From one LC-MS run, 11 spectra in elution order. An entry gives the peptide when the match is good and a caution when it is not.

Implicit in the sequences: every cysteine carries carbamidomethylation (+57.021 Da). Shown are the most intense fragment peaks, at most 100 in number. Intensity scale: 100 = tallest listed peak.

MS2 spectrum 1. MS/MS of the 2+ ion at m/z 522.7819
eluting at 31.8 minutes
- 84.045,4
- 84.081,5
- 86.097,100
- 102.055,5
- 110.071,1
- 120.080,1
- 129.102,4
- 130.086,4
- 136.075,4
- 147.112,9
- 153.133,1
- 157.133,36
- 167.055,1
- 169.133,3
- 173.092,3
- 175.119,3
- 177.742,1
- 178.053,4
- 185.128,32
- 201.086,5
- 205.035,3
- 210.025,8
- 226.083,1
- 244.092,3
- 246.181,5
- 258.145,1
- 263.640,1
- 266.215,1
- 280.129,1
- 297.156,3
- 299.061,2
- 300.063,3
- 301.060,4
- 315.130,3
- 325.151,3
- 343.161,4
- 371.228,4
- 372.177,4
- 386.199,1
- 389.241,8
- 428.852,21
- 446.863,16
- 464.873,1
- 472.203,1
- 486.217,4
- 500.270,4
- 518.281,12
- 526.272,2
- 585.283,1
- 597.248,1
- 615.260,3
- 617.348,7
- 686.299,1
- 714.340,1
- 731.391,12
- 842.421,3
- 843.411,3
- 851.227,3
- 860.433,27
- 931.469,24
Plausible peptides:
* IAENVEE(+14.02)VK, fairly confident
Taxon: Mus musculus
Order not fixed by the main ion series: none
Ion assignments: 84.045: imm(E-H2O), 84.081: imm(K-NH3), 86.097: imm(L/I), 102.055: imm(E), 129.102: y_1-H2O, 130.086: y_1-NH3, 147.112: y_1, 157.133: a_2, 173.092: internal AE-CO, 185.128: b_2, 201.086: internal AE, 226.083: internal EN-H2O, 244.092: internal EN, 246.181: y_2, 315.130: internal AEN, 325.151: internal ENV-H2O, 343.161: internal ENV, 371.228: y_3-H2O, 372.177: internal VEE(+14.02), 389.241: y_3, 472.203: internal ENVE, 486.217: internal NVEE(+14.02), 500.270: y_4-H2O, 518.281: y_4, 617.348: y_5, 731.391: y_6, 842.421: y_7-H2O, 843.411: y_7-NH3, 860.433: y_7, 931.469: y_8

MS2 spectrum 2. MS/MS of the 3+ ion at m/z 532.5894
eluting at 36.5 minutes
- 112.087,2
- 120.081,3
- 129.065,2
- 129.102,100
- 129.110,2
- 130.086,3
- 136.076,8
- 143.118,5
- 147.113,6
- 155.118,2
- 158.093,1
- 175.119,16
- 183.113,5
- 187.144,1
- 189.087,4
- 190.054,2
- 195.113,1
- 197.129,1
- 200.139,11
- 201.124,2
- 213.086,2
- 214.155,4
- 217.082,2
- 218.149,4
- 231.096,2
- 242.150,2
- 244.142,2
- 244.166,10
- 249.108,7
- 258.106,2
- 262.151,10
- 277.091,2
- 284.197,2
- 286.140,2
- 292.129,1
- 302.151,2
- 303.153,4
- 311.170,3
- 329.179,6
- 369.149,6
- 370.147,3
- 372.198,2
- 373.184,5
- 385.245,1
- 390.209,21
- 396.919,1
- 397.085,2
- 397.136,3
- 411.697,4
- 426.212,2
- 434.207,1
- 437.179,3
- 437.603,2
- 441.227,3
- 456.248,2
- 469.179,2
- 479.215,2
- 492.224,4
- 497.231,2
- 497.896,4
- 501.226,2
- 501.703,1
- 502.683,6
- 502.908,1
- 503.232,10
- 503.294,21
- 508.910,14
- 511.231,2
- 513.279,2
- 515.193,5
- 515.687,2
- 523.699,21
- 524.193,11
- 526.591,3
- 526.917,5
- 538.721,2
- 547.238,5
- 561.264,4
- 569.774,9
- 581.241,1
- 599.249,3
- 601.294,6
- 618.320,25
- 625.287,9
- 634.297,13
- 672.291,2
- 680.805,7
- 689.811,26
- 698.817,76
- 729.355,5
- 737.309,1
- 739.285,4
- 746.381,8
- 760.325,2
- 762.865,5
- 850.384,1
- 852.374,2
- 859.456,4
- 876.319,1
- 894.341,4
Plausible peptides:
* AKEEQELQDIQSR with a sodium ion in place of a proton (+21.982 Da); the site is not settled, fairly confident
Taxon: Mus musculus
Ion assignments: 112.087: imm(R-NH3), 158.093: y_1-NH3, 175.119: y_1, 183.113: b_2-NH3, 200.139: b_2, 214.155: internal LQ-CO, 242.150: internal LQ, 244.142: y_2-H2O, 258.106: internal EQ, 262.151: y_2, 311.170: b_3-H2O, 329.179: b_3, 372.198: y_3-H2O, 373.184: y_3-NH3, 390.209: y_3, 497.231: y_8-NH3 2+, 503.294: y_4, 508.910: y_12 3+, 526.591: precursor-H2O 3+, 526.917: precursor-NH3 3+, 538.721: b_9-NH3 2+, 547.238: b_9 2+, 561.264: y_9-NH3 2+, 569.774: y_9 2+, 601.294: y_5-NH3, 618.320: y_5, 625.287: y_10-H2O 2+, 634.297: y_10 2+, 689.811: y_11-H2O 2+, 698.817: y_11 2+, 729.355: y_6-NH3, 737.309: b_6, 746.381: y_6, 762.865: y_12 2+, 850.384: b_7, 859.456: y_7

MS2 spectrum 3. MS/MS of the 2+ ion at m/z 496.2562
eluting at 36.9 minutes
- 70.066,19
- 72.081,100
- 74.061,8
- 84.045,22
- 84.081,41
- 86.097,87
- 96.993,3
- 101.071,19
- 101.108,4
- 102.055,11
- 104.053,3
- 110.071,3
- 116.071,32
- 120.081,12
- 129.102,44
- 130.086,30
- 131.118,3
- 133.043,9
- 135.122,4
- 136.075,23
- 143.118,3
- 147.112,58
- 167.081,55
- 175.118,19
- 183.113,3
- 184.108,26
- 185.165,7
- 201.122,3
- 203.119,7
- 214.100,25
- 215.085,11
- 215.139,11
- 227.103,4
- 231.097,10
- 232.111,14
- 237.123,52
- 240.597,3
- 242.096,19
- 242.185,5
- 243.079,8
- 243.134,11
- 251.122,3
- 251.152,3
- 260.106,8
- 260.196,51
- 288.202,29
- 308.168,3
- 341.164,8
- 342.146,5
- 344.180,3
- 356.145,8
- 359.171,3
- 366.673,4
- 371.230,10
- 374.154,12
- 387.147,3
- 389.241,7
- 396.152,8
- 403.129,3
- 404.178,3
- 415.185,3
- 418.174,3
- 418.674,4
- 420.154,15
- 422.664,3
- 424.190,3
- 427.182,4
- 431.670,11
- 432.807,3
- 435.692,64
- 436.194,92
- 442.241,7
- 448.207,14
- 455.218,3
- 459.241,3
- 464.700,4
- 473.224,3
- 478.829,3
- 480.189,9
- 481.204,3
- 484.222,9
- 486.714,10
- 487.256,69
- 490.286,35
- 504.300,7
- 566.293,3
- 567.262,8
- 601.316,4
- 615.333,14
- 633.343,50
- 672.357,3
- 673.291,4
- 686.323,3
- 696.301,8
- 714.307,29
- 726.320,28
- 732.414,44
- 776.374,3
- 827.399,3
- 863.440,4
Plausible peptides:
* QMVE(+14.02)TELK, fairly confident
Taxon: Mus musculus
Order not fixed by the main ion series: none
Ion assignments: 72.081: imm(V), 74.061: imm(T), 84.045: imm(E-H2O), 84.081: imm(K-NH3), 86.097: imm(L/I), 101.071: a_1, 101.108: imm(K), 102.055: imm(E), 104.053: imm(M), 129.102: y_1-H2O, 130.086: y_1-NH3, 147.112: y_1, 215.139: internal VE(+14.02)-CO, 231.097: internal TE, 232.111: a_2, 242.096: b_2-H2O, 242.185: y_2-H2O, 243.079: b_2-NH3, 243.134: internal VE(+14.02), 260.106: b_2, 260.196: y_2, 308.168: y_5-H2O 2+, 341.164: b_3-H2O, 342.146: b_3-NH3, 344.180: internal VE(+14.02)T, 356.145: internal E(+14.02)TE-H2O, 359.171: b_3, 371.230: y_3-H2O, 374.154: internal E(+14.02)TE, 389.241: y_3, 473.224: internal VE(+14.02)TE, 484.222: b_4-H2O, 487.256: precursor-H2O 2+, 490.286: y_4, 615.333: y_5-H2O, 633.343: y_5, 714.307: b_6-H2O, 732.414: y_6, 827.399: b_7-H2O, 863.440: y_7

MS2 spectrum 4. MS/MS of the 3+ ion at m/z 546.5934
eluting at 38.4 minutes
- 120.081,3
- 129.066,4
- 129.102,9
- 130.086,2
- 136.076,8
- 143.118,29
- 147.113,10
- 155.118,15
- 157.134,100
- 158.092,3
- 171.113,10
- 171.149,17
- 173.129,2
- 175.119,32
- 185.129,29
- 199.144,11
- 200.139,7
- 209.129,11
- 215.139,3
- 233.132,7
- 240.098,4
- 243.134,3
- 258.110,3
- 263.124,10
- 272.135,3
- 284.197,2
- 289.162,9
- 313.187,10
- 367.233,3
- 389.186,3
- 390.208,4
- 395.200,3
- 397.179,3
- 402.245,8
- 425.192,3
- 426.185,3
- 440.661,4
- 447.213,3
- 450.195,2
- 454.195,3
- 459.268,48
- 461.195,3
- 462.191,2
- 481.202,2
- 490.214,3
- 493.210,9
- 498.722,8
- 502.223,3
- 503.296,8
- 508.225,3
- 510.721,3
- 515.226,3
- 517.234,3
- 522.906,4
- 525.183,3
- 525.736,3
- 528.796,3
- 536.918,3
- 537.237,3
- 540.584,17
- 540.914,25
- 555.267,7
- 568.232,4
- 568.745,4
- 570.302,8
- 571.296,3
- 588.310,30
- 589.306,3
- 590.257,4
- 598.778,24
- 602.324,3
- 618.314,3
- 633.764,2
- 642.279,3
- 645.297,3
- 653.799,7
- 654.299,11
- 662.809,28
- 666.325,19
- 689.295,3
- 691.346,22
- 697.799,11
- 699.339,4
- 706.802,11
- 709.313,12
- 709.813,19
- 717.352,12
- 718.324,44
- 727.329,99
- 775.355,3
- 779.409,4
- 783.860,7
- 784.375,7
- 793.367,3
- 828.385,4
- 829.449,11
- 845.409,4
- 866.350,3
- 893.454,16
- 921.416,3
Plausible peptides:
* AIEQSIEQEEGLNR plus a sodium ion in place of a proton (+21.982 Da), site not determined, fairly confident
Taxon: Mus musculus
Ion assignments: 143.118: internal GL-CO, 157.134: a_2, 158.092: y_1-NH3, 171.113: internal GL, 175.119: y_1, 185.129: b_2, 215.139: internal IE-CO, 240.098: internal EQ-H2O, 243.134: internal IE, 258.110: internal EQ, 272.135: y_2-NH3, 289.162: y_2, 402.245: y_3, 459.268: y_4, 490.214: y_8-NH3 2+, 498.722: y_8 2+, 540.914: precursor-NH3 3+, 555.267: y_9 2+, 570.302: y_5-H2O, 588.310: y_5, 598.778: y_10 2+, 653.799: y_11-H2O 2+, 654.299: y_11-NH3 2+, 662.809: y_11 2+, 699.339: y_6-H2O, 717.352: y_6, 718.324: y_12-H2O 2+, 727.329: y_12 2+, 775.355: b_7-H2O, 793.367: b_7, 828.385: y_7-NH3, 845.409: y_7

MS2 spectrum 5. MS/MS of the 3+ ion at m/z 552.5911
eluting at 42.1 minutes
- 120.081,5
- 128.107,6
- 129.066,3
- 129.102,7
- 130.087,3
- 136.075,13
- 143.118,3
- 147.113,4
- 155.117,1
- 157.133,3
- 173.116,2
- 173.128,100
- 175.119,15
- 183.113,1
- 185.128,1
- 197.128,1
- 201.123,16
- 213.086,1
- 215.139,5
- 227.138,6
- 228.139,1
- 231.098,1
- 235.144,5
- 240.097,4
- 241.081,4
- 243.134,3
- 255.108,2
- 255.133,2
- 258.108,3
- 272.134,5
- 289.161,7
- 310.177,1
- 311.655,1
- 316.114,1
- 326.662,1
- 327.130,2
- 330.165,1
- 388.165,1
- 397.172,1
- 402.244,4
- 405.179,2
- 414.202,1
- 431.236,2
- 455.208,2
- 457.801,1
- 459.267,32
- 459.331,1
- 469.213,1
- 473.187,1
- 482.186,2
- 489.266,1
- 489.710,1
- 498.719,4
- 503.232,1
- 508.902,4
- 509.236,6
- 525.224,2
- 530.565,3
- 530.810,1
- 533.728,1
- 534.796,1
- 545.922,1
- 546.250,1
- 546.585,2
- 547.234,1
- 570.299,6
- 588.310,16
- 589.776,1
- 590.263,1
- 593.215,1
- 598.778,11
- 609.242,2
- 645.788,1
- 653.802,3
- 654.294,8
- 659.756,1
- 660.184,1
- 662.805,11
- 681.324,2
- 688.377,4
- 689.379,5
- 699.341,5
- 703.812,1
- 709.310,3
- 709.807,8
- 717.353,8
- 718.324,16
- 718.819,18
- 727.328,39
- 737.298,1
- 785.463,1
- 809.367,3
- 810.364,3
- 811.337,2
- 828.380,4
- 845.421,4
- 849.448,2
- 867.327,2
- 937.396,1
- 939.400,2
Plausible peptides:
* SIEQSIEQEEGLNR plus an aluminium ion in place of three protons (+23.958 Da), site not determined, fairly confident
Taxon: Mus musculus
Ion assignments: 173.128: a_2, 175.119: y_1, 183.113: b_2-H2O, 201.123: b_2, 215.139: internal IE-CO, 240.097: internal EQ-H2O, 243.134: internal IE, 258.108: internal EQ, 272.134: y_2-NH3, 289.161: y_2, 316.114: internal EEG, 330.165: internal SIE, 402.244: y_3, 414.202: y_7-H2O 2+, 459.267: y_4, 482.186: b_4, 546.585: precursor-H2O 3+, 570.299: y_5-H2O, 588.310: y_5, 699.341: y_6-H2O, 717.353: y_6, 811.337: b_7, 828.380: y_7-NH3, 939.400: b_8

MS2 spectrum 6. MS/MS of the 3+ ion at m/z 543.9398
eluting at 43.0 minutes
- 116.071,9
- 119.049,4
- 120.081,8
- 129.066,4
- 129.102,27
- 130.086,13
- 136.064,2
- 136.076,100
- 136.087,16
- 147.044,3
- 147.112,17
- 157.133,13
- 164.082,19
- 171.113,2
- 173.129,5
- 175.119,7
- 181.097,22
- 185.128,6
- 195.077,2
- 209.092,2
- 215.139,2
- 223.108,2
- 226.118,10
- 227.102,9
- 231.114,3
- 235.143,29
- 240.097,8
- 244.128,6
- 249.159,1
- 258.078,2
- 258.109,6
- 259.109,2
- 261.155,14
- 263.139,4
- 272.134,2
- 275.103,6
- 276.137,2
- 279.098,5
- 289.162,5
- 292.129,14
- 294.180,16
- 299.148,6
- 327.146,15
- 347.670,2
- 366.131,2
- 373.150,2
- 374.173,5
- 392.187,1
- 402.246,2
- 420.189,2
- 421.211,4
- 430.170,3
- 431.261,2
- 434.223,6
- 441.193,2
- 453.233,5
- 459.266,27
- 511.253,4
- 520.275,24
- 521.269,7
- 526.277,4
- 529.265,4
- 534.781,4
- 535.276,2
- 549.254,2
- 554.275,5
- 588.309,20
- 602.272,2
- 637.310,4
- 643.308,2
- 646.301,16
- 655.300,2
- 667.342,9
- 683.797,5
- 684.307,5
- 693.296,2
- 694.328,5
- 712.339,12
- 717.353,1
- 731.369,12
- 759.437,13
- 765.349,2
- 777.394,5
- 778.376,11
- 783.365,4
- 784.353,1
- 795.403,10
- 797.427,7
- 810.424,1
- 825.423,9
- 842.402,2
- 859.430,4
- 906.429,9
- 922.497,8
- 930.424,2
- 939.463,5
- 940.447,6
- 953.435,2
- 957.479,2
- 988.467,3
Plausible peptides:
* AIEQSIEQE(+14.02)EGLNR, tentative
Ion assignments: 157.133: a_2, 175.119: y_1, 185.128: b_2, 272.134: y_2-NH3, 289.162: y_2, 402.246: y_3, 421.211: y_7-H2O 2+, 459.266: y_4, 511.253: b_5-H2O, 529.265: b_5, 588.309: y_5, 731.369: y_6, 842.402: y_7-NH3, 859.430: y_7, 988.467: y_8

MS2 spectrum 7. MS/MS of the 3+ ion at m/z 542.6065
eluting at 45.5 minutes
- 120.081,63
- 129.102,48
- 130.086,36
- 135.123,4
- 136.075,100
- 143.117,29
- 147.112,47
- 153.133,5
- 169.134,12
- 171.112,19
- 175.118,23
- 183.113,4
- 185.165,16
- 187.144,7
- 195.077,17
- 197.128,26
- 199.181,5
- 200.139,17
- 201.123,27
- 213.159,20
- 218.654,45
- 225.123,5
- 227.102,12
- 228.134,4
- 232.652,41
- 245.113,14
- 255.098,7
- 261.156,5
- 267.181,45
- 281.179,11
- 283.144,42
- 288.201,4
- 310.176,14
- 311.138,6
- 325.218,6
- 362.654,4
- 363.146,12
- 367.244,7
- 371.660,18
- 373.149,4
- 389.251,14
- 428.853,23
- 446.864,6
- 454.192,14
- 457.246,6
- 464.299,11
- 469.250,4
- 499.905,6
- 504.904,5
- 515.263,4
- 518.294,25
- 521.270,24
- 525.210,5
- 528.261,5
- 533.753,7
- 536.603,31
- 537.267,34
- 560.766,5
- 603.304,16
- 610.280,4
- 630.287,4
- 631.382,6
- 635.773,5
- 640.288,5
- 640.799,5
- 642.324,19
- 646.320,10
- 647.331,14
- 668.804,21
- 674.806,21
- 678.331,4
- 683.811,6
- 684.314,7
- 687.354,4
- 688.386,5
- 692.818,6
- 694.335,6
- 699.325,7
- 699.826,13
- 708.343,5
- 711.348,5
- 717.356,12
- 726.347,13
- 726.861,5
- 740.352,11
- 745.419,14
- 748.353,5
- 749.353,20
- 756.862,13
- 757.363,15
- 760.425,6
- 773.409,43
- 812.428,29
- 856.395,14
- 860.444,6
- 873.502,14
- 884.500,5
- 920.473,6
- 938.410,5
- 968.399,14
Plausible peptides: no reliable match

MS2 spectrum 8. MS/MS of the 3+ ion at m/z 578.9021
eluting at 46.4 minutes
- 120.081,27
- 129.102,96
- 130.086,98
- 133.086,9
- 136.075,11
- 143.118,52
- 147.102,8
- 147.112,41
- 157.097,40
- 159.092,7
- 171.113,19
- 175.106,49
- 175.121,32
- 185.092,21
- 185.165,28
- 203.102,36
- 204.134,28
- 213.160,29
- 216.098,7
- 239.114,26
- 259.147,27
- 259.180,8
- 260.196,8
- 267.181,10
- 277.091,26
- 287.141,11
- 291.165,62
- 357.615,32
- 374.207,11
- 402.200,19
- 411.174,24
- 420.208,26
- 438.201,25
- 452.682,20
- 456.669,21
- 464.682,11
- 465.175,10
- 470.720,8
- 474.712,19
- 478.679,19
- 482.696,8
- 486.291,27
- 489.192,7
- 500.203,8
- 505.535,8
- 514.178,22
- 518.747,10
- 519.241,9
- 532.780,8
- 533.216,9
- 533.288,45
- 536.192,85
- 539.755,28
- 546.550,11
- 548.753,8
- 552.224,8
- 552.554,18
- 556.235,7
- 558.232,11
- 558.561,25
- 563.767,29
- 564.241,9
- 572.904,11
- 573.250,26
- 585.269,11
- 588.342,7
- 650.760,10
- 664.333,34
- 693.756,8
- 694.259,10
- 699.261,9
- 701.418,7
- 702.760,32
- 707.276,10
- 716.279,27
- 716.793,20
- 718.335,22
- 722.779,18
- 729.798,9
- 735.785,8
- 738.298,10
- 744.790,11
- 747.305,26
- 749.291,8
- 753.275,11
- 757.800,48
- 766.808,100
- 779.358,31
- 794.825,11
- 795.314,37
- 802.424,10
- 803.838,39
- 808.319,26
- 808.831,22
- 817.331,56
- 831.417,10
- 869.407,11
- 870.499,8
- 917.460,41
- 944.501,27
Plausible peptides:
* TTTNEELEDMLESGK with a calcium ion in place of two protons (+37.947 Da) (unlocalised), fairly confident
Taxon: Mus musculus
Ion assignments: 129.102: y_1-H2O, 130.086: y_1-NH3, 147.112: y_1, 175.106: a_2, 185.092: b_2-H2O, 203.102: b_2, 204.134: y_2, 291.165: y_3, 402.200: y_4-H2O, 420.208: y_4, 533.288: y_5, 572.904: precursor-H2O 3+, 664.333: y_6, 707.276: y_12-H2O 2+, 716.279: y_12 2+, 757.800: y_13-H2O 2+, 766.808: y_13 2+, 779.358: y_7, 808.319: y_14-H2O 2+, 817.331: y_14 2+

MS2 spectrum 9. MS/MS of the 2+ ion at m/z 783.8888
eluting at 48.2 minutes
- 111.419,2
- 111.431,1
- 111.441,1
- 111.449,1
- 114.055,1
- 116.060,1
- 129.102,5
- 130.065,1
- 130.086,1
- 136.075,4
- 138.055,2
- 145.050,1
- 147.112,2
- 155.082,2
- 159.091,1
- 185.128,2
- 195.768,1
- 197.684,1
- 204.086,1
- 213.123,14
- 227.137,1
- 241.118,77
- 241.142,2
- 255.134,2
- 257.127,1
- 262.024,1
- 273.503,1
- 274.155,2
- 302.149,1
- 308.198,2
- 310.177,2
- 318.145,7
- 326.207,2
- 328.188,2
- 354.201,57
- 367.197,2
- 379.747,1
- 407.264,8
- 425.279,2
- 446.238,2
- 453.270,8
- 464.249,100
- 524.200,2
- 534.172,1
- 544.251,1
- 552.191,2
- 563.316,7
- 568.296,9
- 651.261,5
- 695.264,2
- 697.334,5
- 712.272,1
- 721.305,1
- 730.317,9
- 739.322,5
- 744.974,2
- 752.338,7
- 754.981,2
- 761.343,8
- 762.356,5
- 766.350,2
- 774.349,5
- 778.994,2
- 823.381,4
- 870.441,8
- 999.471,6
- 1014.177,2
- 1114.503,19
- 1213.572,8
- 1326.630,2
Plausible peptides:
* (+26.02)-VDLVDESGYVPGYK, fairly confident
Taxon: Mus musculus
Order not fixed by the main ion series: V1-D2, S7-Y9
Ion assignments: 129.102: y_1-H2O, 130.086: y_1-NH3, 136.075: imm(Y), 147.112: y_1, 155.082: internal PG, 213.123: a_2, 241.118: b_2, 310.177: y_2, 318.145: internal PGY, 326.207: a_3, 328.188: internal DLV, 354.201: b_3, 367.197: y_3, 446.238: y_4-H2O, 453.270: b_4, 464.249: y_4, 563.316: y_5, 568.296: b_5, 697.334: b_6, 823.381: b_8-H2O, 870.441: y_8, 999.471: y_9, 1114.503: y_10, 1213.572: y_11

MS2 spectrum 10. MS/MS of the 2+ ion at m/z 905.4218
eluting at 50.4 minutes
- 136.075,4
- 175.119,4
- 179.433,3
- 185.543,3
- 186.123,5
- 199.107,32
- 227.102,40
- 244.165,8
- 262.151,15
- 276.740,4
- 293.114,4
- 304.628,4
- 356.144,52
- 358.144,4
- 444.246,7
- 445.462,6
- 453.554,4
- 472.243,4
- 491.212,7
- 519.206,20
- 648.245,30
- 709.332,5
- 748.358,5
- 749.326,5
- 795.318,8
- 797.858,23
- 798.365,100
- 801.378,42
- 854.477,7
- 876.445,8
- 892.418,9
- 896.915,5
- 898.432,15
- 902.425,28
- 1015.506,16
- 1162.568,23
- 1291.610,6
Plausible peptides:
* (+26.02)-AEEYEFLTPMEEAPK, fairly confident
Taxon: Mus musculus
Order not fixed by the main ion series: A1-E2, P9-E11, E12-A13, P14-K15
Ion assignments: 136.075: imm(Y), 199.107: a_2, 227.102: b_2, 244.165: y_2, 293.114: internal EY, 356.144: b_3, 358.144: internal PME, 444.246: y_4, 491.212: a_4, 519.206: b_4, 648.245: b_5, 795.318: b_6, 801.378: y_7, 902.425: y_8, 1015.506: y_9, 1162.568: y_10, 1291.610: y_11

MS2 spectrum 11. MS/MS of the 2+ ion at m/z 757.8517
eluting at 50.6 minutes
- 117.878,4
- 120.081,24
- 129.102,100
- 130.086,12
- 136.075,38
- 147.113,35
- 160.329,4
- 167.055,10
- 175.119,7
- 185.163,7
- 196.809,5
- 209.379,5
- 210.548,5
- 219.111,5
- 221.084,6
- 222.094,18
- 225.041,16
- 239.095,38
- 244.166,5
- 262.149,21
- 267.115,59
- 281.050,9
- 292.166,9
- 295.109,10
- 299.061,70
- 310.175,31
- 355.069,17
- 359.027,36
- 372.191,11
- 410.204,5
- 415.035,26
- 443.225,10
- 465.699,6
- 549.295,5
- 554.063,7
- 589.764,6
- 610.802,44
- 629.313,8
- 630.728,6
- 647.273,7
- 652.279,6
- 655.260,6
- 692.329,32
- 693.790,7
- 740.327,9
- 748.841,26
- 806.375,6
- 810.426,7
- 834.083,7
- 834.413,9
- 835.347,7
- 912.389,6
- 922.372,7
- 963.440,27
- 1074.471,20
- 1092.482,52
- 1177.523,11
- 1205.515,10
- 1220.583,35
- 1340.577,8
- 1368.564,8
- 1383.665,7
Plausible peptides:
* MYKEEGLNAFYK plus a sodium ion in place of a proton (+21.982 Da), site not determined, fairly confident
Taxon: Mus musculus
Ion assignments: 120.081: imm(F), 129.102: y_1-H2O, 130.086: y_1-NH3, 136.075: imm(Y), 147.113: y_1, 219.111: internal AF, 267.115: a_2, 292.166: y_2-H2O, 295.109: b_2, 310.175: y_2, 610.802: y_10 2+, 692.329: y_11 2+, 748.841: precursor-H2O 2+, 963.440: y_8, 1074.471: y_9-H2O, 1092.482: y_9, 1177.523: a_10, 1205.515: b_10, 1220.583: y_10, 1340.577: a_11, 1368.564: b_11, 1383.665: y_11

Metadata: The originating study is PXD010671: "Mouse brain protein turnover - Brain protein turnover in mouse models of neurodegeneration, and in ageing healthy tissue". Sample species: Mus musculus. Recorded for this sample: medium: heavy lysine (13C6-lysine) diet. Protease for the digest: trypsin. Acquisition: HCD on Q Exactive.